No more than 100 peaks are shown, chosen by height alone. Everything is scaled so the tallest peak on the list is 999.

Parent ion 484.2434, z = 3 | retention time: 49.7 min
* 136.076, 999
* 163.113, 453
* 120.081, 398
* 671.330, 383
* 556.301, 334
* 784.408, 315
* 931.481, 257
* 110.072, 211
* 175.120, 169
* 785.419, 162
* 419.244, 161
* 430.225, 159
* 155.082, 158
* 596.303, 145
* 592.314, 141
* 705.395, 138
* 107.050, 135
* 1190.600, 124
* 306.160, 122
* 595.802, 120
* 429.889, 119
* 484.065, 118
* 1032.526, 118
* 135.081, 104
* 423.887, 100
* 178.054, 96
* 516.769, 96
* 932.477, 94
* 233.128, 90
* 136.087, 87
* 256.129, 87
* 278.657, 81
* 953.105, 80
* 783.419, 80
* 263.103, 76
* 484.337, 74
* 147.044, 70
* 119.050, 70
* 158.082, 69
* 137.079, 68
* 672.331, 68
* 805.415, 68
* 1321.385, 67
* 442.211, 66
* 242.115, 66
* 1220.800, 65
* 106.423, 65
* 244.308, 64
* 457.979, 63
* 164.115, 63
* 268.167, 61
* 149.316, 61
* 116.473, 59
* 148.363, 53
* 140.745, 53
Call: YPGTTFIDHLMR [99%]
Modifications: none | Formula: C66H99N17O18S | Share of listed intensity explained: 65% | Order not fixed by the main ion series: G3-T4
What each peak is:
136.076,imm(Y)
120.081,imm(F)
671.330,y5
556.301,y4
784.408,y6
931.481,y7
110.072,imm(H)
175.120,y1
785.419,y6 isotope
419.244,y3
430.225,y11 3+ isotope
155.082,PG internal
596.303,y10 2+ isotope
1190.600,y10
306.160,y2
595.802,y10 2+
429.889,y11 3+
1032.526,y8
516.769,y8 2+
932.477,y7 isotope
233.128,a2
256.129,PGT internal
278.657,y4 2+
137.079,imm(Y) isotope
672.331,y5 isotope

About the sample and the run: Protein digestion was performed with trypsin. Which instrument and fragmentation? Q Exactive and HCD.